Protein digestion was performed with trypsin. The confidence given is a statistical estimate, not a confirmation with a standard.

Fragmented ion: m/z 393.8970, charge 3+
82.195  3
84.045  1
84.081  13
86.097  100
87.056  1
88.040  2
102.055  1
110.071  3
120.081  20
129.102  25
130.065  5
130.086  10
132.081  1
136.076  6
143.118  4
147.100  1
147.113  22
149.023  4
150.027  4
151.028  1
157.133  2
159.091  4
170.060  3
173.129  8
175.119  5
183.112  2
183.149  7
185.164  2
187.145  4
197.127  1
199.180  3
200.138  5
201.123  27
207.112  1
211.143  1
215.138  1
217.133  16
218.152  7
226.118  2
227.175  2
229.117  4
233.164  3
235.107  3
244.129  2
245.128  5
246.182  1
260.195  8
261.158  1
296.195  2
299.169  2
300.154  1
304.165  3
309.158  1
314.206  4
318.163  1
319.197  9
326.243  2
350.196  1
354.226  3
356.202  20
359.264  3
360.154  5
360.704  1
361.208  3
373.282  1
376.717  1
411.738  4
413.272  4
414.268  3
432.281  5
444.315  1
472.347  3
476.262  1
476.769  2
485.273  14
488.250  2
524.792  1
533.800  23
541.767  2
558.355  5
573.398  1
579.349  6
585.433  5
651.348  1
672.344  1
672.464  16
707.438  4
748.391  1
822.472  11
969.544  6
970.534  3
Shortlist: {"LPFDKFLTAK": "about even", "LPFDKFITAK": "about even"}
I/L variants: identical fragment masses.
Neutral mass: 1178.669 Da
Identified fragments (top candidate):
y1 147.113
y2 218.152
y3 319.197
y4 432.281
y5 579.349
y6 707.438
y6(2+) 354.226
y7 822.472
y7(2+) 411.738
y8 969.544
y8(2+) 485.273
y9(2+) 533.800
y9(3+) 356.202
b2 211.143
y1-18 129.102
y1-17 130.086
y2-18 200.138
y2-17 201.123
y4-18 414.268
y8-18(2+) 476.262
y9-18(2+) 524.792
a2 183.149
internal LT-28 187.145
internal LT-18 197.127
internal LT 215.138
internal PF-28 217.133
internal FL-28 233.164
internal DK 244.129
internal PF 245.128
internal FL 261.158
internal PFD 360.154
internal PFDK 488.250
immonium K-17 84.081
immonium L/I 86.097
immonium D 88.040
immonium F 120.081